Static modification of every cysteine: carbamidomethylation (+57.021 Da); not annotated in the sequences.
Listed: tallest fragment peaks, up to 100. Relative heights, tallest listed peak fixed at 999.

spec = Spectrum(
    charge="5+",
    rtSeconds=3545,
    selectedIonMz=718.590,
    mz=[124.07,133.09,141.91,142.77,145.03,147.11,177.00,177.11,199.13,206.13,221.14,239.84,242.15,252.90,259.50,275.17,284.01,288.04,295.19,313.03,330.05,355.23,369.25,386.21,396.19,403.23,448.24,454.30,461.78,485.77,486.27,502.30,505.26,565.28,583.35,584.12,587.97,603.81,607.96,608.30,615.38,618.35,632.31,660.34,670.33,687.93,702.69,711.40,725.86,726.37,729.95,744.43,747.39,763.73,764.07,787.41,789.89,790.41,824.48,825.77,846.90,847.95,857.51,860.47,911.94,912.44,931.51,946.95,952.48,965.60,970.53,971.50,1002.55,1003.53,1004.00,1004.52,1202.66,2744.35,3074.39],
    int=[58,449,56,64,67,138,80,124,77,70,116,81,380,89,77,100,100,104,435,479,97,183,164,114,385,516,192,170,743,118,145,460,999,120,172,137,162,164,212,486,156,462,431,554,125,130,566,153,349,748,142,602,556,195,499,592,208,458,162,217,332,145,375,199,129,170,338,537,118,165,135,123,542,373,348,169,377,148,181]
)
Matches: {"HLVTMATSEHVIMQNEALVALALIAALELGTAEK at M+1": "90%"}
Modifications: none
Chemical formula: C158H267N41O49S2
Monoisotopic mass: 3586.9103 Da
Intensity explained: 36%
Bonds covered: 16 of 33
Source protein: Rap1 GTPase-GDP dissociation stimulator 1 (RAP1GDS1, P52306)
Location: 494-527
Taxon: Homo sapiens
Observed mass: 3587.914 Da (M+1 peak)
Residues whose order the peaks leave open: H1-V11, N15-E16, L18-L21, T31-E33
Marked peaks:
ion	m/z
y5	505.26
b22^3+	787.41
y7	747.39
b12^2+	660.34
y10	1002.55
b17^2+	946.95
b21^3+ iso1	764.07
b16^3+ iso1	608.30
y6	618.35
b13^2+	725.86
y9	931.51
b16^3+	607.96
b14^2+	789.89
y8	860.47
b21^3+	763.73
y4	448.24
internal ALVA	355.23
internal ALAL	369.25
b11^2+	603.81
y1	147.11

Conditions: Biological source: Homo sapiens. Proteolysis was carried out with trypsin. Ion dissociation was performed by HCD.